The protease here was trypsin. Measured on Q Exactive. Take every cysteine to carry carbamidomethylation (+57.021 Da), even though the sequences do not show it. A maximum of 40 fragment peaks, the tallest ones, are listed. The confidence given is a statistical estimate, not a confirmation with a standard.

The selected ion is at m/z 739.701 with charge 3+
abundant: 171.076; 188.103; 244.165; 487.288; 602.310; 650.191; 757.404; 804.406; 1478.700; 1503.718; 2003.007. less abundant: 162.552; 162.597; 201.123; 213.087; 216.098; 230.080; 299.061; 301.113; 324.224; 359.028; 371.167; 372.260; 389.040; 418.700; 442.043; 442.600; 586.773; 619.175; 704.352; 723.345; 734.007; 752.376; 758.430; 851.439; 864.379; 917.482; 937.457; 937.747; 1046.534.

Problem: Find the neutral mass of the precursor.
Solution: 2216.081 Da. Working: subtract the proton mass 1.00728 from the m/z, then multiply by 3.

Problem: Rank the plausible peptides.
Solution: NTDGQVVTELNEITTN(+0.98)DKPK (high, 98%)

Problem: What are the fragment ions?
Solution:
* 804.41 = y7
* 487.29 = y4
* 602.31 = y5
* 244.17 = y2
* 188.10 = a2
* 851.44 = y15 2+
* 917.48 = y8
* 216.10 = b2
* 1046.53 = y9
* 301.11 = int(DGQ)
* 752.38 = y13 2+
* 372.26 = y3

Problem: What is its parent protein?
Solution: Transporter (LOC113068700, A0A6P6MKS2, Carassius auratus), residues 8 to 27.

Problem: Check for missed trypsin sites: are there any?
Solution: No.